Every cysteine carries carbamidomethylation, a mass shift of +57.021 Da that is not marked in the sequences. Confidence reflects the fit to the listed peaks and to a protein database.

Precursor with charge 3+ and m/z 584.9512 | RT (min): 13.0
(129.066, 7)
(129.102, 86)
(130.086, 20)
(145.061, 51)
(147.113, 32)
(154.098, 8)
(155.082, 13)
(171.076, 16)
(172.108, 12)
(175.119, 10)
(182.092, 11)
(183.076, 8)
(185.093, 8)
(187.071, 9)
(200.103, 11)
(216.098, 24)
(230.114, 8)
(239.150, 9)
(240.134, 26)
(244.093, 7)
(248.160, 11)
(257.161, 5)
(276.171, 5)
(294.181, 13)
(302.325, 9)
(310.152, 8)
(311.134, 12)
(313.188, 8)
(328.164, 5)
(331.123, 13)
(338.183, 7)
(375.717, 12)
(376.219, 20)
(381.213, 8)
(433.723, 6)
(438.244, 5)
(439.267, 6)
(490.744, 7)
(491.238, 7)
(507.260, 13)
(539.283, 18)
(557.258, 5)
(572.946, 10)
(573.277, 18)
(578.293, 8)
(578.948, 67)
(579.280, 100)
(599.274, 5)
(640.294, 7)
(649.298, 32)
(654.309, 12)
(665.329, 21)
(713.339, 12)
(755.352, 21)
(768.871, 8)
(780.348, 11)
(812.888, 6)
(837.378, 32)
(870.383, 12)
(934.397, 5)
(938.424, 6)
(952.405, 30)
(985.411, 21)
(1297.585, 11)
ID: QAQKPSKDDTDSASFK
Conf.: 99%
Other candidates: none
Mods: none
Error: -0.5 ppm
Cleavages seen: 13 of 15
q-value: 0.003
Cleavage: one end was not made by the enzyme
Order not shown by the fragments: P5-S6, S12-A13
Peak labels:
129.102  y(1)-H2O
130.086  y(1)-NH3
147.113  y(1)
172.108  a(2)
182.092  b(2)-H2O
183.076  b(2)-NH3
185.093  internal-PS
200.103  b(2)
257.161  internal-QK
276.171  y(2)-H2O
294.181  y(2)
310.152  b(3)-H2O
311.134  b(3)-NH3
313.188  internal-KPS
328.164  b(3)
375.717  b(7)-H2O++
381.213  y(3)
433.723  b(8)-NH3++
438.244  b(4)-H2O
490.744  b(9)-H2O++
491.238  b(9)-NH3++
539.283  y(5)
557.258  y(10)++
578.948  parent-H2O+++
579.280  parent-NH3+++
599.274  b(11)-NH3++
640.294  y(12)-H2O++
649.298  y(12)++
654.309  y(6)
713.339  y(13)++
755.352  y(7)
812.888  y(15)++
870.383  y(8)
985.411  y(9)
1297.585  y(12)

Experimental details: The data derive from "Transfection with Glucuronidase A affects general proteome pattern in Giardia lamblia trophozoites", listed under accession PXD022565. Material from Giardia duodenalis assemblage B was analysed. Protease: trypsin. MS/MS on Q Exactive HF, fragmentation by HCD.